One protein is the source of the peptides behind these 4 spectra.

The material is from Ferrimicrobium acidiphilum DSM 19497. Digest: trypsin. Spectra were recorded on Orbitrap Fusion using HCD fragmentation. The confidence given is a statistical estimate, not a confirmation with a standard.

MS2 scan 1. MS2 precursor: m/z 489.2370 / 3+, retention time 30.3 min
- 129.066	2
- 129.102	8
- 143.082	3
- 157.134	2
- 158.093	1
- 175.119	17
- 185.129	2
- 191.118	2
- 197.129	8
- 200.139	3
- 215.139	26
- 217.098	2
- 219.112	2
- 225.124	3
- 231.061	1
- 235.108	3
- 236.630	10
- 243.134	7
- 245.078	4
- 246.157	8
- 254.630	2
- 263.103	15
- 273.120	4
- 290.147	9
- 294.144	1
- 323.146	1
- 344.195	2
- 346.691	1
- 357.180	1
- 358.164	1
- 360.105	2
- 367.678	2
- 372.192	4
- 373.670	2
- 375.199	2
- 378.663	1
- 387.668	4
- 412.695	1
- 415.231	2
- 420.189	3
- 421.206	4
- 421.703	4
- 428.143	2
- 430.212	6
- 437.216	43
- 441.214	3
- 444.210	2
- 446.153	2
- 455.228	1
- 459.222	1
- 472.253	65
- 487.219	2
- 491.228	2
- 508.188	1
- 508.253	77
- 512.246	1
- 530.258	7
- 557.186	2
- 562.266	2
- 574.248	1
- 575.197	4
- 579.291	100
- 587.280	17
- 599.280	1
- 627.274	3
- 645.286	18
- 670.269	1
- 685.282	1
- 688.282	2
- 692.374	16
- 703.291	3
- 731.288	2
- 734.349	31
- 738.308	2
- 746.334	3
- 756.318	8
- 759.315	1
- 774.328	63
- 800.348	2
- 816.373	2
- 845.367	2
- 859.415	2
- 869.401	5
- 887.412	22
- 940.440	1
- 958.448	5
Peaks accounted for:
internal AA 143.08
internal LA-CO 157.13
y1-NH3 158.09
y1 175.12
internal LA 185.13
b2 200.14
y3++ 219.11
internal DD 231.06
internal FD-CO 235.11
internal DE 245.08
y4++ 254.63
internal FD 263.10
y2-NH3 273.12
y2 290.15
b7++ 323.15
b4 344.20
y6++ 346.69
internal DEL 358.16
internal DDE 360.11
b8-H2O++ 378.66
b8++ 387.67
b5 415.23
y3-NH3 420.19
y3 437.22
b9++ 444.21
y4-NH3 491.23
y4 508.25
b6-H2O 512.25
b6 530.26
y5-NH3 562.27
y5 579.29
b7-H2O 627.27
b7 645.29
y6 692.37
a8 746.33
b8-H2O 756.32
b8 774.33
a9 859.42
b9-H2O 869.40
b9 887.41
b10-H2O 940.44
b10 958.45
Assignment: AKGSADDELAAFDR
ID confidence: highly likely, 95%
Probable second peptide in the scan: EIFDPEAR (2+), giving b2 243.13, y2 246.16, y3 375.20, y4 472.25, y5 587.28, y6 734.35

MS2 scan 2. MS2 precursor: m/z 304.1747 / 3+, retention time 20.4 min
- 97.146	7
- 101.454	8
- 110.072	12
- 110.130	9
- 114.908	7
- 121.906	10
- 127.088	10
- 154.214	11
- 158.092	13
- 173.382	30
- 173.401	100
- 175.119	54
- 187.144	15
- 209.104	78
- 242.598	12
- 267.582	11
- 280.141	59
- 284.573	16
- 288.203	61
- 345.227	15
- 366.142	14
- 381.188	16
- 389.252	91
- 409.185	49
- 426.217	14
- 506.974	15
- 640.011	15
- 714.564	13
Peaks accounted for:
immonium H 110.07
y1-NH3 158.09
y1 175.12
b2 209.10
b3 280.14
y2 288.20
a4 381.19
y3 389.25
b4 409.19
Assignment: AHAEITLR
ID confidence: almost certain, 99%

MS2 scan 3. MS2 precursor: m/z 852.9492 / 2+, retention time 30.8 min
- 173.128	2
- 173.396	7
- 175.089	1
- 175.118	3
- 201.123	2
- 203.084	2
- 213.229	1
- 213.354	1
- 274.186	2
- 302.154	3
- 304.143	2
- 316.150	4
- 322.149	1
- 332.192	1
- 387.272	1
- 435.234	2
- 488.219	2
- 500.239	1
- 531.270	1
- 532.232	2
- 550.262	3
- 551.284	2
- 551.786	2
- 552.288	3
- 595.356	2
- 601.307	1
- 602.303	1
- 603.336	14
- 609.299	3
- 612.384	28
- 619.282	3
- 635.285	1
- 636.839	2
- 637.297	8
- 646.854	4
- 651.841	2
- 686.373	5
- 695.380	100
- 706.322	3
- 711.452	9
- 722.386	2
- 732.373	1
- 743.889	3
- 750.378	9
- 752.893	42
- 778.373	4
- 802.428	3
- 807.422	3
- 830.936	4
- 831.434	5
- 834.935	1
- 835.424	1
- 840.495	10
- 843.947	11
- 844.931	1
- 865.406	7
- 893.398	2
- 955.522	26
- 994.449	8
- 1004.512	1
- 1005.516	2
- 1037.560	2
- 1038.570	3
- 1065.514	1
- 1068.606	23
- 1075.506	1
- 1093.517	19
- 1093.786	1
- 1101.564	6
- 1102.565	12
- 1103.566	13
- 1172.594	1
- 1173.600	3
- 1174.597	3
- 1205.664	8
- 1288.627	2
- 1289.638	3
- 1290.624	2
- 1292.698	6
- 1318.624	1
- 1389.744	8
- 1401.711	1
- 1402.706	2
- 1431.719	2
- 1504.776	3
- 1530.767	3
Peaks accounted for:
a2 173.13
y1 175.12
b2 201.12
y2 274.19
internal PSH-H2O 304.14
b3 316.15
internal PSH 322.15
y3 387.27
internal PSHL 435.23
b5 500.24
internal PSHLD 550.26
y5-NH3 595.36
y10++ 603.34
a6 609.30
y5 612.38
b6-H2O 619.28
b6 637.30
y11++ 646.85
y12-H2O++ 686.37
y12++ 695.38
y6 711.45
a7 722.39
b7-H2O 732.37
y13-H2O++ 743.89
b7 750.38
y13++ 752.89
y14++ 802.43
y7 840.50
precursor-H2O++ 843.95
b8 865.41
y8 955.52
b9 994.45
y9 1068.61
b10-H2O 1075.51
b10 1093.52
y10 1205.66
y11 1292.70
b12 1318.62
y12 1389.74
b13 1431.72
y13 1504.78
Assignment: TVDPSHLDEVPQIVR
ID confidence: almost certain, 99%

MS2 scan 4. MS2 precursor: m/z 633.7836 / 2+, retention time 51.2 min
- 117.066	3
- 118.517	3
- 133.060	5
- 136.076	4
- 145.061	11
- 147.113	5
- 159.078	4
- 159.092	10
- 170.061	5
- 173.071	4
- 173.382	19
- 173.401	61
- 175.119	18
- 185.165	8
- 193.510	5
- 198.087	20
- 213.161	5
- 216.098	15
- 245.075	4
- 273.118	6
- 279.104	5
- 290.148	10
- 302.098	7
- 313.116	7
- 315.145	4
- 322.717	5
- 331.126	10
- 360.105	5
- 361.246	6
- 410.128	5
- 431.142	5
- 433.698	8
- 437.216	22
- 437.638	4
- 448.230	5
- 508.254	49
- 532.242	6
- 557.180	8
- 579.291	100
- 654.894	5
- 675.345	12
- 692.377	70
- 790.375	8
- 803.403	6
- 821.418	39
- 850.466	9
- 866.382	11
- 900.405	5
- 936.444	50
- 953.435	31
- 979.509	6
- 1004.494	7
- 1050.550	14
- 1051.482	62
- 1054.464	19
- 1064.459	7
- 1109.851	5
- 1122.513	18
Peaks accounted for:
a2 117.07
b2 145.06
internal SA 159.08
y1 175.12
b3-H2O 198.09
b3 216.10
y2-NH3 273.12
y2 290.15
internal ADD 302.10
b4-H2O 313.12
b4 331.13
internal DDE 360.11
internal ADDE 431.14
y3 437.22
y4 508.25
b6-H2O 557.18
y5 579.29
y6-NH3 675.35
y6 692.38
y7-H2O 803.40
y7 821.42
y8 936.44
y9 1051.48
y10 1122.51
Assignment: GSADDELAAFDR
ID confidence: almost certain, 99%

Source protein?
Ribosome hibernation promoting factor (hpf, A0A0D8FUW9).

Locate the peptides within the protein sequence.
AHAEITLR (53-60), AKGSADDELAAFDR (68-81), GSADDELAAFDR (70-81), TVDPSHLDEVPQIVR (110-124).

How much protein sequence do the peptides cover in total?
20% of the protein: 37 of 183 residues.